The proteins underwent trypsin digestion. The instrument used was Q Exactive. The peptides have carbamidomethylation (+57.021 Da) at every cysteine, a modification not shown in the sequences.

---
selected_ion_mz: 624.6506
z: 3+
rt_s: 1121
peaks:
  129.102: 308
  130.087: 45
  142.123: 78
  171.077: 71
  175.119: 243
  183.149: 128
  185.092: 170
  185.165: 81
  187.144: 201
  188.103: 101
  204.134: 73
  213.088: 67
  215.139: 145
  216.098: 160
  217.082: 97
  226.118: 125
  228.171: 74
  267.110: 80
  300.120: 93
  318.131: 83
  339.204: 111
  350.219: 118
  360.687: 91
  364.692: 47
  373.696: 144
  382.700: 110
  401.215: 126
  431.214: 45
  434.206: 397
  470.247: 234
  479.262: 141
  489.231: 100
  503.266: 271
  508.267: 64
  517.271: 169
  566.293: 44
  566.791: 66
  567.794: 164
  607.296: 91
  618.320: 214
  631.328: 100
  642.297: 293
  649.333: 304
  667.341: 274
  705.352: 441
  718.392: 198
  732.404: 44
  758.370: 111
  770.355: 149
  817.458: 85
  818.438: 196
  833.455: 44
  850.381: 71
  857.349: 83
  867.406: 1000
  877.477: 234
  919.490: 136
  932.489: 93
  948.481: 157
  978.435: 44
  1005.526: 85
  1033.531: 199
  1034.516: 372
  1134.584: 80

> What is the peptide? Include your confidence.
1. VIHESTPIQPQGDTGHR (99%)

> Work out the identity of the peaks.
* 175.119 = y1+
* 470.247 = y4+
* 642.297 = y6+
* 770.355 = y7+
* 867.406 = y8+
* 434.206 = y8++
* 350.219 = b3+
* 479.262 = b4+
* 566.293 = b5+
* 667.341 = b6+
* 382.700 = b7++
* 877.477 = b8+
* 503.266 = b9++
* 850.381 = y8-NH3+
* 978.435 = y9-NH3+
* 489.231 = y9-H2O++
* 649.333 = b6-H2O+
* 373.696 = b7-H2O++
* 185.165 = a2+
* 217.082 = int(ES)
* 226.118 = int(QP)
* 267.110 = int(HE)
* 300.120 = int(EST-H2O)
* 318.131 = int(EST)
* 339.204 = int(PIQ)
Looks chimeric with: ITTDVSKPMAGK [z=2] - y2+ 204.134, b2+ 215.139, b4+ 431.214, y7+ 718.392, y8+ 817.458, y9+ 932.489, y10+ 1033.531, y11+ 1134.584